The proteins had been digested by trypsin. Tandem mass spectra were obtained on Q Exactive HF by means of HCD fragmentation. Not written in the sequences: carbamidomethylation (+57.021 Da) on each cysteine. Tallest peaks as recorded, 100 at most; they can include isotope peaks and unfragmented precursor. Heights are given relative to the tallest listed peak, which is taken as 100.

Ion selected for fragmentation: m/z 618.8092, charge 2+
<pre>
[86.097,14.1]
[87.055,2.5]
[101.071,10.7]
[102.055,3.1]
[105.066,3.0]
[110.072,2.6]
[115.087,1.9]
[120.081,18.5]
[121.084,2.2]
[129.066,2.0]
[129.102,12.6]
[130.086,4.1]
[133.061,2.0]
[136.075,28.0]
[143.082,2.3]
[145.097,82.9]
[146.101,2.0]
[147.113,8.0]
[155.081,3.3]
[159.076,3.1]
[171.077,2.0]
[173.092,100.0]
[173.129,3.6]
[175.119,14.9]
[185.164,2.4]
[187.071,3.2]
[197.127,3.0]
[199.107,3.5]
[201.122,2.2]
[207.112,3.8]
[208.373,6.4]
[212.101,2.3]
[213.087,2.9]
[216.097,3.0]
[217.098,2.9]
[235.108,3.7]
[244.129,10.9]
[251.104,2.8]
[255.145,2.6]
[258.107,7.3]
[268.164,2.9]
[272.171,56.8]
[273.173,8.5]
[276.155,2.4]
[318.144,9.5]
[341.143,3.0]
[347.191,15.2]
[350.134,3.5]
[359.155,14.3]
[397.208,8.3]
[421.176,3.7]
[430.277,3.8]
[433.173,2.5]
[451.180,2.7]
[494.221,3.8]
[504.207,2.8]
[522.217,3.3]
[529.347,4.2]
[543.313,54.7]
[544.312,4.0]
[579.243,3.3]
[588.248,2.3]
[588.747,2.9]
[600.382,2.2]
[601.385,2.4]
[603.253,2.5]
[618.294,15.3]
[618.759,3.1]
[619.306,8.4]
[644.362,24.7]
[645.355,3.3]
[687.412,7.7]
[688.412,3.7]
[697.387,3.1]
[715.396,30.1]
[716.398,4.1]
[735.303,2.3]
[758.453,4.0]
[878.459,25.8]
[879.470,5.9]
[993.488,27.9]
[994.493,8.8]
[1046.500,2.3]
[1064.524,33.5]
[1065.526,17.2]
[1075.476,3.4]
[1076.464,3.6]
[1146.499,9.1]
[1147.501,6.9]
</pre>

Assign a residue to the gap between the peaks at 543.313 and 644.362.
Between the peaks lies a gap of 101.049, matching threonine (T), for which the residue mass is 101.048.

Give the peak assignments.
147.113 -> y_1 +K | 276.155 -> y_2 +E | 347.191 -> y_3 +A | 543.313 -> y_5 +PV | 644.362 -> y_6 +T | 715.396 -> y_7 +A | 878.459 -> y_8 +Y | 993.488 -> y_9 +D | 1064.524 -> y_10 +A | 173.092 -> b_2 +TA | 244.129 -> b_3 +A | 359.155 -> b_4 +D | 522.217 -> b_5 +Y | 129.102 -> y_1-H2O | 130.086 -> y_1-NH3 | 697.387 -> y_7-H2O | 155.081 -> b_2-H2O | 341.143 -> b_4-H2O | 504.207 -> b_5-H2O | 145.097 -> a_2 | 494.221 -> a_5 | 115.087 -> int AA-CO | 143.082 -> int AA | 159.076 -> int AD-CO | 187.071 -> int AD | 197.127 -> int PV | 199.107 -> int TP | 207.112 -> int YA-CO | 235.108 -> int YA | 258.107 -> int AAD | 268.164 -> int PVA | 350.134 -> int ADY | 397.208 -> int PVAE | 451.180 -> int DYAT | 102.055 -> E immonium | 136.075 -> Y immonium | 146.101 -> a_2 isotope | 544.312 -> y_5 isotope | 716.398 -> y_7 isotope | 879.470 -> y_8 isotope | 994.493 -> y_9 isotope | 1065.526 -> y_10 isotope

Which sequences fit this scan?
TAADYATPVAEK
ID confidence: high, 99%

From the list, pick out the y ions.
y1, y2, y3, y5, y6, y7, y8, y9 and y10.

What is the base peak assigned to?
The ion b_2 accounts for m/z 173.092: the first 2 residues (TA), charge 1+.

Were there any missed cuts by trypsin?
It has none.